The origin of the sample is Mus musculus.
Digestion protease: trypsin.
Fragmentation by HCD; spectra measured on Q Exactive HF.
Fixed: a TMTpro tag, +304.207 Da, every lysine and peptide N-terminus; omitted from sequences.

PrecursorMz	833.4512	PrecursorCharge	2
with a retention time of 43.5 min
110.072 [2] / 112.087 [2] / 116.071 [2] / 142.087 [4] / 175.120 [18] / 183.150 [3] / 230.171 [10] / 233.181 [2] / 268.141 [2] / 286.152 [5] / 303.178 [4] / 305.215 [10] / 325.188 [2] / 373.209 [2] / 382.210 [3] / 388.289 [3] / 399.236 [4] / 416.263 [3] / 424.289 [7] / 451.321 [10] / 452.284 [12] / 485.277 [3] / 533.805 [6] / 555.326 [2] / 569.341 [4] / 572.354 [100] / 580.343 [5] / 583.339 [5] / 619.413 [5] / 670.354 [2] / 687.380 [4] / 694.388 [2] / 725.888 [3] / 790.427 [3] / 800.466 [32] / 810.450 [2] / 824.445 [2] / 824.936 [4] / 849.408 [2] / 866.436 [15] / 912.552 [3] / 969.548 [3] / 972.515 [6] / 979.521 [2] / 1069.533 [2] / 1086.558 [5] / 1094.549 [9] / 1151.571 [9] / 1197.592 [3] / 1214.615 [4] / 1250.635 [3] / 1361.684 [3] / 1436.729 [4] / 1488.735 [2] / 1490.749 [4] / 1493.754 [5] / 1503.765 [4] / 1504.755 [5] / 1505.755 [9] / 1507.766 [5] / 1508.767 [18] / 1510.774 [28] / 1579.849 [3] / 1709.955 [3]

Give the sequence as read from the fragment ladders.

With a charge of 2+, the precursor at m/z 833.4512 amounts to 1664.888 Da as a neutral molecule.

y-ion series, C-terminus onward, starting at 19.018 (water plus a proton):
y1 175.120: +156.102 = R
y2 303.178: +128.058 = Q
y3 416.263: +113.085 = L/I
y? 572.354: +156.091 = maybe R, or G + V; order not shown
y? 687.380: +115.026 = D
y? 800.466: +113.086 = L/I
y? 972.515: +172.049 = maybe D + G; order not shown
y? 1086.558: +114.043 = N
y? 1214.615: +128.057 = Q
Last y -> MH+ (whole peptide): 451.28 = F with the terminal +304.21

b series | from N-terminus | start H+ (1.007):
b1 452.284: +451.277 = F with the terminal +304.21
b2 580.343: +128.059 = Q
b3 694.388: +114.045 = N
b5 866.436: +172.048 = maybe D + G; order not shown
b6 979.521: +113.085 = L/I
b7 1094.549: +115.028 = D
b8 1151.571: +57.022 = G
b9 1250.635: +99.064 = V
Step from the final b ion to the whole peptide (MH+ - H2O): 397.25 = a gap of unknown composition

Reading, N- to C-terminus: FQN[172.048]LDGVLQR (unresolved stretches are given as masses). Mass does not tell L from I, so L stands for either.

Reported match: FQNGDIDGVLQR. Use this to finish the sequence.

Gap 172.048 -> GD (172.048)
Whole peptide: calculated 1664.881 Da, measured 1664.888.

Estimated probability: 99%
Labelled peaks: y1 (175.120), y2 (303.178), y3 (416.263), y5 (572.354), y6 (687.380), y7 (800.466), y9 (972.515), y10 (1086.558), y11 (1214.615), b1 (452.284), b2 (580.343), b3 (694.388), b5 (866.436), b6 (979.521), b7 (1094.549), b8 (1151.571), b9 (1250.635), y2-NH3 (286.152), y3-NH3 (399.236), y5-NH3 (555.326), y6-NH3 (670.354), y10-NH3 (1069.533), y11-NH3 (1197.592), b5-NH3 (849.408), a1 (424.289), prec-H2O^2+ (824.445), prec-NH3^2+ (824.936), imm R-NH3 (112.087), tag ion (305.215)